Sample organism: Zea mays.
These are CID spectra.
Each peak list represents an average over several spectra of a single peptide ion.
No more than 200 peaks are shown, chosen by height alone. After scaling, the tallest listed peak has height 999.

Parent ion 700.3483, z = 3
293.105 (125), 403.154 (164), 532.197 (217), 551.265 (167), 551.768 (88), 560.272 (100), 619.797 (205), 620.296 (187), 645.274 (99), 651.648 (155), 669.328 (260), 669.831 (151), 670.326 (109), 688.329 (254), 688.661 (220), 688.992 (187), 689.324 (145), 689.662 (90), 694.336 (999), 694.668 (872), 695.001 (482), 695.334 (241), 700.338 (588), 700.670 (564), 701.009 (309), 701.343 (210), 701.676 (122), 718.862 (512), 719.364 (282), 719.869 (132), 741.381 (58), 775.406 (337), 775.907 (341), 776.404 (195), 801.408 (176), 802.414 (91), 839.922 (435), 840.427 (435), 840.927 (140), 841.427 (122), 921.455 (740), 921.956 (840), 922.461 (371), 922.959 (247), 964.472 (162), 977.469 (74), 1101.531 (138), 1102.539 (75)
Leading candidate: EQYEIVVHHYIQQGEAR - 0.99
Chemical formula: C93H139N27O29
Calculated mass: 2098.0232 Da
Matched intensity: 93%
Cleavages seen: 11 of 16
Peaks accounted for: 560.272 y5, 688.329 y6, 801.408 y7, 964.472 y8, 1101.531 y9, 551.265 y9^2+, 619.797 y10^2+, 669.328 y11^2+, 718.862 y12^2+, 775.406 y13^2+, 839.922 y14^2+, 921.455 y15^2+, 403.154 b3-H2O, 532.197 b4-H2O, 645.274 b5-H2O, 694.336 p-H2O^3+, 700.338 p^3+, 293.105 int. YE, 551.768 y9^2+ isotope, 620.296 y10^2+ isotope, 669.831 y11^2+ isotope, 670.326 y11^2+ 2nd isotope, 689.324 y6 isotope, 694.668 p-H2O^3+ isotope, 695.001 p-H2O^3+ 2nd isotope, 695.334 p-H2O^3+ 3rd isotope, 700.670 p^3+ isotope, 701.009 p^3+ 2nd isotope, 701.343 p^3+ 3rd isotope, 719.364 y12^2+ isotope, 719.869 y12^2+ 2nd isotope, 775.907 y13^2+ isotope, 776.404 y13^2+ 2nd isotope, 802.414 y7 isotope, 840.427 y14^2+ isotope, 840.927 y14^2+ 2nd isotope, 841.427 y14^2+ 3rd isotope, 921.956 y15^2+ isotope, 922.461 y15^2+ 2nd isotope, 922.959 y15^2+ 3rd isotope, 1102.539 y9 isotope